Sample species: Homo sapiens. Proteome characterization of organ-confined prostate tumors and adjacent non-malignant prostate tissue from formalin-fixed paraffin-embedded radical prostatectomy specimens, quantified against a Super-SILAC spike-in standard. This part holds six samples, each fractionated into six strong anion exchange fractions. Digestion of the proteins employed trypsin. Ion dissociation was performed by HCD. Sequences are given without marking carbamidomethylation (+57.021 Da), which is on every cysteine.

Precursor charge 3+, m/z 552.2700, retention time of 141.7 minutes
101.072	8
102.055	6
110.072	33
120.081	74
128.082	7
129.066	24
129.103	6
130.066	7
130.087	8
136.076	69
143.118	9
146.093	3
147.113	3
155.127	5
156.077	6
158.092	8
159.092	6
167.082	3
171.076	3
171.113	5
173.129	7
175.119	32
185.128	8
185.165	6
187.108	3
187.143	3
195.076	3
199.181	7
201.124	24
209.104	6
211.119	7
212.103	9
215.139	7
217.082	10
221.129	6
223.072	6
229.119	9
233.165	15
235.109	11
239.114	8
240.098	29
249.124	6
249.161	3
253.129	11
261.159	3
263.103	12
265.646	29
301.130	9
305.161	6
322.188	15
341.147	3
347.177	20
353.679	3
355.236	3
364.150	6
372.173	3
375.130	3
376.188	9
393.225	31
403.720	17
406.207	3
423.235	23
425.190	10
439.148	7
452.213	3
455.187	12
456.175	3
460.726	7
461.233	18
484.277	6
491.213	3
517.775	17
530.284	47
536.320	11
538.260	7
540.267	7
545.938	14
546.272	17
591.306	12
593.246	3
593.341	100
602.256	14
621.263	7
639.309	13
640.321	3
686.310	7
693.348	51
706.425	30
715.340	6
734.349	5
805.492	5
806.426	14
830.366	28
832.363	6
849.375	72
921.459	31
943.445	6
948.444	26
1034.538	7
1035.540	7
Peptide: QQTDFLDIYHAFR selected as M+1, 90%
Modifications: none | Formula: C76H108N20O22 | Theoretical neutral mass: 1652.7947 Da | Share of listed intensity explained: 59% | Bonds covered: 9 of 12 | Protein match: LETM1 domain-containing protein 1 (LETMD1, Q6P1Q0) | Position in protein: 175-187 | Observed mass: 1653.788 Da (M+1 peak)
Identified fragments: {"101.072": "a1+", "110.072": "imm H", "120.081": "imm F", "136.076": "imm Y", "158.092": "y1-NH3+", "175.119": "y1+", "201.124": "int(LD-CO)", "209.104": "int(HA)", "217.082": "int(TD)", "229.119": "int(LD)", "233.165": "int(FL-CO)", "235.109": "int(DF-CO)", "239.114": "b2-H2O+", "240.098": "b2-NH3+", "261.159": "int(FL)", "263.103": "int(DF)", "265.646": "y4++", "301.130": "int(YH)", "305.161": "y2-NH3+", "322.188": "y2+", "341.147": "b3-NH3+", "347.177": "y5++", "364.150": "int(TDF)", "376.188": "int(DFL)", "393.225": "y3+", "403.720": "y6++", "455.187": "b4-H2O+", "456.175": "b4-NH3+", "461.233": "y7++", "491.213": "int(DFLD)", "517.775": "y8++", "530.284": "y4+", "545.938": "prec-H2O+++", "546.272": "prec-H2O+++ 13C", "591.306": "y9++", "602.256": "b5-H2O+", "693.348": "y5+", "715.340": "b6-H2O+", "806.426": "y6+", "830.366": "b7-H2O+", "921.459": "y7+", "943.445": "b8-H2O+", "1034.538": "y8+", "1035.540": "y8+ 13C"}